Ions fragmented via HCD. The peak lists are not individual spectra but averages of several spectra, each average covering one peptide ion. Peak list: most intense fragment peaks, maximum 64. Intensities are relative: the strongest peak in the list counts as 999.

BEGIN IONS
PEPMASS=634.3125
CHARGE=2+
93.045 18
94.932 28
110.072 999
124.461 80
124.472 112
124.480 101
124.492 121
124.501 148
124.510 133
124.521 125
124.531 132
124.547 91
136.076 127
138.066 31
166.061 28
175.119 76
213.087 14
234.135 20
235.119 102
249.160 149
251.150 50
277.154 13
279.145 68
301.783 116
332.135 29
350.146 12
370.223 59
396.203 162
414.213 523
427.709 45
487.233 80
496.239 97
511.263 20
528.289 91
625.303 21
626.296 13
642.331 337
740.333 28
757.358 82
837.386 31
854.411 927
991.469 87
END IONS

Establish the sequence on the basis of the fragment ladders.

The precursor at m/z 634.3125, charge 2+, has a neutral mass of 1266.610 Da.

The y ladder begins at 19.018 (water plus a proton) and is read from the C-terminus:
y1 175.119: +156.101 = R
y 528.289: +353.170 = a stretch that the mass alone does not identify
y 642.331: +114.042 = N
y 757.358: +115.027 = D
y 854.411: +97.053 = P
y 991.469: +137.058 = H
MH+ minus the last y ion: 276.15 = a gap, perhaps L/I + Y

b ladder, starting at 1.007 for a proton, read from the N-terminus:
b2 277.154: +276.147 = a gap, perhaps L/I + Y
b3 414.213: +137.059 = H
b4 511.263: +97.050 = P
b5 626.296: +115.033 = D
b6 740.333: +114.037 = N
b7 837.386: +97.053 = P
Final b -> MH+ less water: 412.22 = a stretch that the mass alone does not identify

Given the precursor mass, the b ion at 837.386 and the y ion at 175.119 break bonds that are 256.12 apart: a mass that would fit Q + Q

These singly charged ions give only part of the sequence: <276.147>HPDNP<256.12>R.

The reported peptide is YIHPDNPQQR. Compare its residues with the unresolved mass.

- YI: calculated 276.147, observed 276.147
- QQ: calculated 256.117, observed 256.12
Whole peptide: calculated 1266.611 Da, measured 1266.610.

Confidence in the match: 0.99
What each peak is:
110.072,imm H
136.076,imm Y
175.119,y1
213.087,int. PD
235.119,int. HP
249.160,a2
251.150,int. IH
277.154,b2
350.146,int. HPD
396.203,b3-H2O
414.213,b3
427.709,y7(2+)
487.233,y8-H2O(2+)
496.239,y8(2+)
511.263,b4
528.289,y4
625.303,precursor-H2O(2+)
626.296,b5
642.331,y5
740.333,b6
757.358,y6
837.386,b7
854.411,y7
991.469,y8